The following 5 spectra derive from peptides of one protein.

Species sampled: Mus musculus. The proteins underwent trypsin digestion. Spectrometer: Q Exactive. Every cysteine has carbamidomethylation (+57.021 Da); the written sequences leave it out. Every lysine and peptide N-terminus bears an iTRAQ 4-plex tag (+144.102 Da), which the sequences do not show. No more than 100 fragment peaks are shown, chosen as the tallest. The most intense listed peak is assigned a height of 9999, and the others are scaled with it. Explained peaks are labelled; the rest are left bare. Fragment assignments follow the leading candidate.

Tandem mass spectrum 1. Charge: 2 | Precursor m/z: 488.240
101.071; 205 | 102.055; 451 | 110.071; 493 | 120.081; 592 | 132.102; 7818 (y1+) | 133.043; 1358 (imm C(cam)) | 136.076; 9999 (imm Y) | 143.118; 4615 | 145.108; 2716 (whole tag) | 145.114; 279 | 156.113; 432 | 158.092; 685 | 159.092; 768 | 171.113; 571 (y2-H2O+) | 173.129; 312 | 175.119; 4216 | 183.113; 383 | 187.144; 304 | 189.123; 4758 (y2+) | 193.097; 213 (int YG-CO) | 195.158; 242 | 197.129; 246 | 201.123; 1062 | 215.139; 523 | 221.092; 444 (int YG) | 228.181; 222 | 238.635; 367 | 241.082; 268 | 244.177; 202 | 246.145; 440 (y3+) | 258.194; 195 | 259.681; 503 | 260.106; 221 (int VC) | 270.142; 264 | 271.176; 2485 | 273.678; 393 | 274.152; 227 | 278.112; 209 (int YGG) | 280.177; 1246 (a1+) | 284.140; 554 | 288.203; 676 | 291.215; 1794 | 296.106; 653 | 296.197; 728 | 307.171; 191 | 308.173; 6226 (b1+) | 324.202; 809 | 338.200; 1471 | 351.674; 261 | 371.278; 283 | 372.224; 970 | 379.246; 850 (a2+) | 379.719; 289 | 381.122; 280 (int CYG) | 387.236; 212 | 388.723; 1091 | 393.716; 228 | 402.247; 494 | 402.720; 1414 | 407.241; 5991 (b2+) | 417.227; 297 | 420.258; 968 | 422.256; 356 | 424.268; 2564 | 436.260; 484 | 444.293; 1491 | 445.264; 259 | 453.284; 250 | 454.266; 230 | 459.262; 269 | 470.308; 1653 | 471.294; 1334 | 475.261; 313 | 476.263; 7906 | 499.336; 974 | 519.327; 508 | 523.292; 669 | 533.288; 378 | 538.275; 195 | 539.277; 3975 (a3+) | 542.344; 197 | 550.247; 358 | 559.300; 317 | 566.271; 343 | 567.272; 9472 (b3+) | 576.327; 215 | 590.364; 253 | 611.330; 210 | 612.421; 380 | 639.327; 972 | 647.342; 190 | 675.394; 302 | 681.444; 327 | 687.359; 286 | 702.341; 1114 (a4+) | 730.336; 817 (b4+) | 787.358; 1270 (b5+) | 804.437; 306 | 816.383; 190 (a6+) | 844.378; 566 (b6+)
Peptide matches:
1) YVCYGGL (confidence 99%)

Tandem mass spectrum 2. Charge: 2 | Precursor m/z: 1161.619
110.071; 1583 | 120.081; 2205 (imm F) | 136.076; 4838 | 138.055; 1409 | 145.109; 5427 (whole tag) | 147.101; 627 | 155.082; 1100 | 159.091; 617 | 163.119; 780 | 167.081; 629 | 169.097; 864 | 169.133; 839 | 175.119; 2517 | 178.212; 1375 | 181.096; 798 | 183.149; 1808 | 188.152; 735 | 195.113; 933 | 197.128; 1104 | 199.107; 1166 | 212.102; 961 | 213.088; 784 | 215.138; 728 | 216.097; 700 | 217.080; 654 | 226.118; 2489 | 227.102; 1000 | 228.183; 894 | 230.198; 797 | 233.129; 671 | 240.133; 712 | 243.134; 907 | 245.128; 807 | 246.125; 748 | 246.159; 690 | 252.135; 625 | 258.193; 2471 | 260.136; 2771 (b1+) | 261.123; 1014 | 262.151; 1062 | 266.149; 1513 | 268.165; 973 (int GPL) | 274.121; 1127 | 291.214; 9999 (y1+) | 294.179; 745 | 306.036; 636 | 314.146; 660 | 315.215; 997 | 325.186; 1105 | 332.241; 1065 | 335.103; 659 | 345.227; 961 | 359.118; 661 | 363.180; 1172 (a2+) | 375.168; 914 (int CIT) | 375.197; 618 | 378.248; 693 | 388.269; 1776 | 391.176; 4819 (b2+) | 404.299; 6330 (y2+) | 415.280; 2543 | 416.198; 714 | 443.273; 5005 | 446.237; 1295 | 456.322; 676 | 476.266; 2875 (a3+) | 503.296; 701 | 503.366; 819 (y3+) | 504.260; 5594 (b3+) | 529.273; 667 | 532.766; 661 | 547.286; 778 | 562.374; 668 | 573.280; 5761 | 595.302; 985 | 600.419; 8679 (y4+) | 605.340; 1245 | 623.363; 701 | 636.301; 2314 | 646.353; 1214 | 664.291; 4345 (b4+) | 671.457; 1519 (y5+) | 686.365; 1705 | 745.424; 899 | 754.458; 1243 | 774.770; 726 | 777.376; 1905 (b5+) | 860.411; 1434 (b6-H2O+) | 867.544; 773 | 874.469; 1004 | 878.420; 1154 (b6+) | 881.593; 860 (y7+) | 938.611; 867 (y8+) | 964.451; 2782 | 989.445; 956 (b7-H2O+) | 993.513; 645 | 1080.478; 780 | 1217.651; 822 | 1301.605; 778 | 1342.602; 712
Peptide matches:
1) DMLCITEETFGPLAPVIK (confidence 99%)

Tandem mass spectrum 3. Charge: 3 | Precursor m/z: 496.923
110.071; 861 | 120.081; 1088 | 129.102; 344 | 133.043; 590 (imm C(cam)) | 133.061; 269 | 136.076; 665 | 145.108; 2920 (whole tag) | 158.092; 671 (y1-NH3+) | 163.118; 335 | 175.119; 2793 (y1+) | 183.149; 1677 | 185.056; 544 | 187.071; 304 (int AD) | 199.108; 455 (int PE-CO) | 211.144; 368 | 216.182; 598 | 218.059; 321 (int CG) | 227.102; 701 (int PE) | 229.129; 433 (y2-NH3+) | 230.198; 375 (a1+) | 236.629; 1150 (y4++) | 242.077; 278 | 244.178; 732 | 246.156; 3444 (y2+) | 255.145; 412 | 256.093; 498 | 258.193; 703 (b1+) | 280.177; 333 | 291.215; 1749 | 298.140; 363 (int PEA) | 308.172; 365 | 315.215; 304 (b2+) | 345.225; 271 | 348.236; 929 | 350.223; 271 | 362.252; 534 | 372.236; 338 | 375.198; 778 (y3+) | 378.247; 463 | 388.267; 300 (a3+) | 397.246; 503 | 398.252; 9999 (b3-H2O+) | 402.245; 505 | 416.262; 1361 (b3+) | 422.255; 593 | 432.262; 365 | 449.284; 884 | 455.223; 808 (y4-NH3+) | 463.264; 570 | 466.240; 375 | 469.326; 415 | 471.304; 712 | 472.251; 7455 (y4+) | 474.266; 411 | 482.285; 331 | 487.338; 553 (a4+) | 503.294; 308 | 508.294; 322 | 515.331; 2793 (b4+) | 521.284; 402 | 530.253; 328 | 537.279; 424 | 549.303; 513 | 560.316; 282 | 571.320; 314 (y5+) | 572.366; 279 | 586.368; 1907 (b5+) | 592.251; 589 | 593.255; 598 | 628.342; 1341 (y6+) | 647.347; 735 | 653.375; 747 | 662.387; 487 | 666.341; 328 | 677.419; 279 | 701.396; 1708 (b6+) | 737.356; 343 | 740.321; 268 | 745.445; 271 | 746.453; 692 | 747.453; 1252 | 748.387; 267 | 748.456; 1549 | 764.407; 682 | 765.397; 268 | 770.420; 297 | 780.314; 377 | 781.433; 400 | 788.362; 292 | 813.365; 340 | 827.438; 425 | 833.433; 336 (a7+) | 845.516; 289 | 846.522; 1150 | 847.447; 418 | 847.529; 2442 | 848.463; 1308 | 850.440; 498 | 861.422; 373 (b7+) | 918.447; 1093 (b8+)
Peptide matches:
1) LGTVADCGVPEAR (confidence 99%)

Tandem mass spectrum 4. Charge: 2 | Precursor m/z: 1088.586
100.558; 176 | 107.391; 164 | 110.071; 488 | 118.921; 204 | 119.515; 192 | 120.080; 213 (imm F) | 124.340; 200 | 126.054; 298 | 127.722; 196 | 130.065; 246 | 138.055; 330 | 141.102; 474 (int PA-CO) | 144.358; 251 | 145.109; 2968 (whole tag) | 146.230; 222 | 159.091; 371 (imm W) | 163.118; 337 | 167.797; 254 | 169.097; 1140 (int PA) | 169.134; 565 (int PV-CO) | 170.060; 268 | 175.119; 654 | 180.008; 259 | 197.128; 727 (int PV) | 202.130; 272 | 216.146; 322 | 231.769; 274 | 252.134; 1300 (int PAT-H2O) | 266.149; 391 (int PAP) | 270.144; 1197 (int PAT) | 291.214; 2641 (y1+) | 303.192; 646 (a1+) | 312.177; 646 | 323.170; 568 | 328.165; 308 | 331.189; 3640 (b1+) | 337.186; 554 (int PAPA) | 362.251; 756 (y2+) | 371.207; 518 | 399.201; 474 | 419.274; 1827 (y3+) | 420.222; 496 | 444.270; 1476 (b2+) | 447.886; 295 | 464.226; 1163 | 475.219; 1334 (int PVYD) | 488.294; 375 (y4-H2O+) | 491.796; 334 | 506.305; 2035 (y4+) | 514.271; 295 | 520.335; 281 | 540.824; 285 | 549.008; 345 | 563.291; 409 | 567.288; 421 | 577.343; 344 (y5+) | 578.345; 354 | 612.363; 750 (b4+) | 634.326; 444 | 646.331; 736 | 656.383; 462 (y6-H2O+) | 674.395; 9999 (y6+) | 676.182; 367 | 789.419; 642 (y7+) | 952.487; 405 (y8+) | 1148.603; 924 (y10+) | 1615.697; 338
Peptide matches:
1) WLPAPATFPVYDPASGAK (confidence 99%)

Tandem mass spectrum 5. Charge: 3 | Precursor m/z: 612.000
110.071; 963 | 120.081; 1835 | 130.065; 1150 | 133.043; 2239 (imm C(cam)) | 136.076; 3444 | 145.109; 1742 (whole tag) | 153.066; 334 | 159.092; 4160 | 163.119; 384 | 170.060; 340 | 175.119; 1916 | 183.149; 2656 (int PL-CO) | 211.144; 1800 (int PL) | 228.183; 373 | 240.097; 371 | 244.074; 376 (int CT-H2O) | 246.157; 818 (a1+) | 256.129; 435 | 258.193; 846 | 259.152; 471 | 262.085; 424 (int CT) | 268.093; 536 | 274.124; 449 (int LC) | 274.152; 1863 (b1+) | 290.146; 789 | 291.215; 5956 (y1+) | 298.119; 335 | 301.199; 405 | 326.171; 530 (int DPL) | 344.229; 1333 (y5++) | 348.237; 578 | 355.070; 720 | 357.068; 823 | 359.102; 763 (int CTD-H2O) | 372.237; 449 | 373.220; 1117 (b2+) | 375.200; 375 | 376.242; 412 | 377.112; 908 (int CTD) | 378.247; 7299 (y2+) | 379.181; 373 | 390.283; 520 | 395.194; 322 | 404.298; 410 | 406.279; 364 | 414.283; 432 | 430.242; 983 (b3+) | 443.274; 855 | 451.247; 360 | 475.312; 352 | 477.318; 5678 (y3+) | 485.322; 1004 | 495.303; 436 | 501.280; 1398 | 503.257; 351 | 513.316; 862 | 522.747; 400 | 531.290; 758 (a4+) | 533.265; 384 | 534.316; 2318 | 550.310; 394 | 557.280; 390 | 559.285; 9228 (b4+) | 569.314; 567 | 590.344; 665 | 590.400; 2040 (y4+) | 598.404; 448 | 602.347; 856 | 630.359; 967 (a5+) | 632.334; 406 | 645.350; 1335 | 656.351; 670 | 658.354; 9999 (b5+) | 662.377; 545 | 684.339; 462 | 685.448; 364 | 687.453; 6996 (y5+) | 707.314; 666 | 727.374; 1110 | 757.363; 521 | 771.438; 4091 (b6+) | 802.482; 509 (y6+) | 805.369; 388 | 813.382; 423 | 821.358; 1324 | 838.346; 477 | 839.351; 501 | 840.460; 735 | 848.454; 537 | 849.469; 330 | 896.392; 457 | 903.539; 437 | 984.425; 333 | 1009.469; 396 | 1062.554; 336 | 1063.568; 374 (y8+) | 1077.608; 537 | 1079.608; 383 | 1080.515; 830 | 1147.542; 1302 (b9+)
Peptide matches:
1) EVGEVLCTDPLVSK (confidence 99%)

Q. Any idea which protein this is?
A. Succinate-semialdehyde dehydrogenase, mitochondrial (Aldh5a1, Q8BWF0).

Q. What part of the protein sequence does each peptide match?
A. WLPAPATFPVYDPASGAK (57-74), LGTVADCGVPEAR (75-87), EVGEVLCTDPLVSK (254-267), DMLCITEETFGPLAPVIK (419-436), YVCYGGL (517-523).

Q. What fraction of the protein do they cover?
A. 13% of the protein: 70 of 523 residues.